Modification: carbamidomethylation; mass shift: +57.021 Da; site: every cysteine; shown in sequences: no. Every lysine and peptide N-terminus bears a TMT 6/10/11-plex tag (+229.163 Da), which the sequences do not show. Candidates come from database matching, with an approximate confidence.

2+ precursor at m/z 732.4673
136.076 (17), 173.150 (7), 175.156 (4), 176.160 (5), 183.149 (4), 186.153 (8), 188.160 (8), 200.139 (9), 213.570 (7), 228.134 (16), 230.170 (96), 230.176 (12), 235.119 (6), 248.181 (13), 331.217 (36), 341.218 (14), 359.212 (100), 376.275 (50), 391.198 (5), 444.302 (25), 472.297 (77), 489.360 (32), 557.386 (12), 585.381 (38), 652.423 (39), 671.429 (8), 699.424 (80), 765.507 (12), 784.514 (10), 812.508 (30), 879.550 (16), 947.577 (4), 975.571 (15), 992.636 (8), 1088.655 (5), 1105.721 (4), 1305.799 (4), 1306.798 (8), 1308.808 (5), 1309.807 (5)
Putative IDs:
1. ELINIYLK | 99%
Molecular formula: C64[13C]8H120N12[15N]2O17
Precursor error: +2.4 ppm
Organism: Mus musculus
Precursor neutral mass: 1462.920 Da
Peak annotations: 376.275 is y1 +K, 489.360 is y2 +L, 652.423 is y3 +Y, 765.507 is y4 +I, 879.550 is y5 +N, 992.636 is y6 +I, 1105.721 is y7 +L, 359.212 is b1 +E, 472.297 is b2 +L, 585.381 is b3 +I, 699.424 is b4 +N, 812.508 is b5 +I, 975.571 is b6 +Y, 1088.655 is b7 +L, 331.217 is a1, 444.302 is a2, 557.386 is a3, 671.429 is a4, 784.514 is a5, 947.577 is a6, 200.139 is int. IN-CO, 228.134 is int. IN, 341.218 is int. LIN, 391.198 is int. NIY, 136.076 is imm(Y), 230.170 is whole tag

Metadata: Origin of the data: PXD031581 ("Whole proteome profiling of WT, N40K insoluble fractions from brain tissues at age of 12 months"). The sample derives from Mus musculus. Recorded for this sample: run type: fraction series; material: hippocampus; time: 12 months of age; extract: RIPA-insoluble fraction (8 M urea, 2% SDS); tmt mix: wild type and N40K transgenic; fraction: 29. Proteins were cut into peptides with trypsin. Note that the data were acquired on Q Exactive HF with HCD fragmentation.